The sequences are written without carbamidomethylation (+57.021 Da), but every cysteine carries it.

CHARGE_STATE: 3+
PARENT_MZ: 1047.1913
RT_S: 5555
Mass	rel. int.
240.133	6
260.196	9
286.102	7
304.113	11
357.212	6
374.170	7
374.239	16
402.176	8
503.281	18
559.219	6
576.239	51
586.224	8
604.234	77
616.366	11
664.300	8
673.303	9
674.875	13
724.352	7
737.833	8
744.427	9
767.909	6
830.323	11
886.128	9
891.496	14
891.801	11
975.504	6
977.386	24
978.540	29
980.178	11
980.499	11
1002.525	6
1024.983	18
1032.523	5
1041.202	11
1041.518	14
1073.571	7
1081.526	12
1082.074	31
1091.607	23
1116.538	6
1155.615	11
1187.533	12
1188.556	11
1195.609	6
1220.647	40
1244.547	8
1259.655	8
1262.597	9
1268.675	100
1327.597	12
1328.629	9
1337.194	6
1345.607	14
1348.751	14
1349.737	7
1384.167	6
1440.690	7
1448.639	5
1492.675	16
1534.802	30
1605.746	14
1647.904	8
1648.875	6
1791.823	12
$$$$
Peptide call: SDTYHPEFPLGTFIGEKEISFQIENIK
Estimated confidence: secure, 99%
Formula: C145H215N33O45 | Calculated monoisotopic mass: 3138.5550 Da | Error: -0.9 ppm | Explained intensity: 86% | Bond coverage: 20 of 26
Fragment matches: 1268.68: y22^2+, 604.23: b5, 576.24: a5, 1220.65: y10, 1082.07: y19^2+, 1534.80: y13, 978.54: y8, 977.39: b8, 1091.61: y9, 1024.98: b18^2+, 503.28: y4, 1492.68: b13, 374.24: y3, 891.50: y7, 1345.61: b12, 1605.75: b14, 1348.75: y11, 1041.52: precursor-NH3^3+, 674.88: y11^2+, 1327.60: b12-H2O, 1081.53: b19^2+, 1791.82: b16, 1187.53: b10, 304.11: b3, 830.32: b7, 616.37: y5, 1041.20: precursor-H2O^3+, 1155.62: y20^2+, 260.20: y2, 673.30: b12^2+, 1262.60: b22^2+, 744.43: y6, 1647.90: y14, 1244.55: b11, 586.22: b5-H2O, 664.30: b12-H2O^2+, 737.83: b13-H2O^2+, 402.18: internal TYH, 1259.66: y22-H2O^2+, 1073.57: y19-NH3^2+, 374.17: internal PEF, 286.10: b3-H2O, 1440.69: b25^2+, 767.91: y13^2+, 1337.19: y23^2+, 1116.54: b20-NH3^2+, 357.21: y3-NH3

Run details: Origin (species): Homo sapiens. Recorded for this sample: material: lung tissue; clinical group: lung adenocarcinoma tumor; method: nanoLC-MS/MS, Q Exactive Plus, data-dependent, label-free. MS/MS fragmentation: HCD.